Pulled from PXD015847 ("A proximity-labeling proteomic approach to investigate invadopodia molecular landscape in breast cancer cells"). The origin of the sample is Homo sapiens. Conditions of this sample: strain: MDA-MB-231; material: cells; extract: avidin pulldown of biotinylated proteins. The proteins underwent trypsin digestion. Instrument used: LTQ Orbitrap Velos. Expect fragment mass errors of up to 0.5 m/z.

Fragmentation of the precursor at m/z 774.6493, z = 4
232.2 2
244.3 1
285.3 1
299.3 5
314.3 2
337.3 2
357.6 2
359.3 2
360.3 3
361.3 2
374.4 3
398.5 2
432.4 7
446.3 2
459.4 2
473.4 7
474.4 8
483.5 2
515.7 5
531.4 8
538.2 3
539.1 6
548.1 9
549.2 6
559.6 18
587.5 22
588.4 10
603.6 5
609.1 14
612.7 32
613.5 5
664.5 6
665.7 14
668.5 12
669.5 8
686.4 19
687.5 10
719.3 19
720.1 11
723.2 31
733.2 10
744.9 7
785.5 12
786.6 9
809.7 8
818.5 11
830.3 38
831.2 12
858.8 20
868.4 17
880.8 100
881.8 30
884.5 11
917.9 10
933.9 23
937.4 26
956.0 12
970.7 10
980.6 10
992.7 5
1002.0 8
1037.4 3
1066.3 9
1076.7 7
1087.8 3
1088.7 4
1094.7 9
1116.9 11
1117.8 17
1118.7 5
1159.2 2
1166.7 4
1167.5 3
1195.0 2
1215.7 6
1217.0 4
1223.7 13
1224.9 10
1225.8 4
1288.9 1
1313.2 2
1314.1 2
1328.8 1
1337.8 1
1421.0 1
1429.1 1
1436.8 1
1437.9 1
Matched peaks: 232.2 is y2 +GR; 432.4 is y4 +AE; 531.4 is y5 +V; 668.5 is y6 +H; 980.6 is y9 +AQI; 1117.8 is y10 +H; 559.6 is y10^2; 609.1 is y11^2 +V; 665.7 is y12^2 +L; 723.2 is y13^2 +D; 515.7 is y14^3 +V; 830.3 is y15^2 +D; 880.8 is y16^2 +T; 587.5 is y16^3; 937.4 is y17^2 +I; 1002.0 is y18^2 +E; 1066.3 is y19^2 +E; 1116.9 is y20^2 +T; 299.3 is b2 +(cam)-LQ; 664.5 is b5 +VEH; 483.5 is b8^2 +TVT; 1094.7 is b9 +E; 1223.7 is b10 +E; 612.7 is b10^2; 992.7 is y18-18^2; 1076.7 is b9-18; 1118.7 is y10 M+1; 1224.9 is b10 M+1
Candidate: (cam)-LQVEHTVTEEITDVDLVHAQIHVAEGR
Est. probability: 70%
Neutral mass: 3094.568 Da